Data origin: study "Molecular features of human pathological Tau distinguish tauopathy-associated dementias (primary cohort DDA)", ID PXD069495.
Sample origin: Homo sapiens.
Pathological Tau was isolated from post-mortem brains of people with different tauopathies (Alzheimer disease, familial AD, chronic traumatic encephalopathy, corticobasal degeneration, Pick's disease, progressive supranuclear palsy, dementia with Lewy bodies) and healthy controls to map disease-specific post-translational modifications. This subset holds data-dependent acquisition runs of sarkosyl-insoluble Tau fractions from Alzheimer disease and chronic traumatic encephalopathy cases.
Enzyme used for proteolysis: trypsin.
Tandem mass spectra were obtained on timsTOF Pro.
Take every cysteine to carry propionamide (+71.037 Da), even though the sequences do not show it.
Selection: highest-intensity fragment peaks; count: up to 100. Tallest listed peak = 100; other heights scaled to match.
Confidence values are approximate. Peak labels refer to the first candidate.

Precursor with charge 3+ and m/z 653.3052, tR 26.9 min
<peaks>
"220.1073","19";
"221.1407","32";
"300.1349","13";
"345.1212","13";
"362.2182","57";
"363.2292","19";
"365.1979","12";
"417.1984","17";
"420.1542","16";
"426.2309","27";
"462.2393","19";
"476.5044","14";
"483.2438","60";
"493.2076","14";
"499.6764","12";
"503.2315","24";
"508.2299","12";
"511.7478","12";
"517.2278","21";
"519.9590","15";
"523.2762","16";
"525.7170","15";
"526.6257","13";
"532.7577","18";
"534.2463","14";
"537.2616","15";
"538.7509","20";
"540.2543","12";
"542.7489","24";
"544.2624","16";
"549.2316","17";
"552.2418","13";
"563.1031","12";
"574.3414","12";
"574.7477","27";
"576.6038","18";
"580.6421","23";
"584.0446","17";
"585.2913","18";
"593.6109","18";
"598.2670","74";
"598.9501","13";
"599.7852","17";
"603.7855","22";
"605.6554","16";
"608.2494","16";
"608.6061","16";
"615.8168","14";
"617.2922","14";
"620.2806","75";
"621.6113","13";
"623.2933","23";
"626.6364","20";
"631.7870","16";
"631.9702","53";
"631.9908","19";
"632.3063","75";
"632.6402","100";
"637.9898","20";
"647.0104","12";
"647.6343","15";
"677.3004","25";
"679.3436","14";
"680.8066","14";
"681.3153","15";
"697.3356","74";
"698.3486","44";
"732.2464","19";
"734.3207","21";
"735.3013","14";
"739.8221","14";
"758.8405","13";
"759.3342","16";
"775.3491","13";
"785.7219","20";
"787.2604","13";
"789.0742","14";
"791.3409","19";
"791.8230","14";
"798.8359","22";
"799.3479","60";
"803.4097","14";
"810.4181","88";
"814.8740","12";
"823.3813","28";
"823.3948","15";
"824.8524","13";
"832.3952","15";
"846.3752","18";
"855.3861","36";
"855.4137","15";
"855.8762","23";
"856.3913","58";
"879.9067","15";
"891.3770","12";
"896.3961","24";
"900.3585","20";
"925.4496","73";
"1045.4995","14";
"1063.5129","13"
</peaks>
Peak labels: none made
ID: no reliable match
Neutral mass: 1956.894 Da